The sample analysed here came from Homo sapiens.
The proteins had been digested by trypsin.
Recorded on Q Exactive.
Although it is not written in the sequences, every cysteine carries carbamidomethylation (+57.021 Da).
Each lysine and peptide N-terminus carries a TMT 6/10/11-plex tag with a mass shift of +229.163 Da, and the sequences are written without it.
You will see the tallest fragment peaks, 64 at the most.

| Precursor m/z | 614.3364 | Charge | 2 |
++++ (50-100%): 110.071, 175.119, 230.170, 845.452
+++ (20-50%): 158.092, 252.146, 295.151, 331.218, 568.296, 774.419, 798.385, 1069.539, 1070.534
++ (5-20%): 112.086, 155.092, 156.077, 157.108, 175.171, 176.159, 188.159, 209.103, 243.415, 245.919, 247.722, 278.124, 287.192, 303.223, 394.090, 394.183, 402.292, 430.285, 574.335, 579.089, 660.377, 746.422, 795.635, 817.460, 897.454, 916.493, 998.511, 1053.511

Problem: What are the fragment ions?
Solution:
175.119: y1
568.296: y6
798.385: y8
897.454: y9
331.218: b1
430.285: b2
660.377: b4
774.419: b6
845.452: b7
916.493: b8
157.108: y1-H2O
158.092: y1-NH3
295.151: y2-NH3
303.223: a1
402.292: a2
746.422: a6
817.460: a7
209.103: internal-AH
110.071: imm H
112.086: imm R-NH3
230.170: tag ion

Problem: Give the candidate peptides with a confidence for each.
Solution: TVTEGGAAHR
P(correct): 99%
Other candidates: none

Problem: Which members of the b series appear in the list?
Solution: b1, b2, b4, b6, b7 and b8.

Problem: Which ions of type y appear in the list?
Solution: y1, y6, y8 and y9.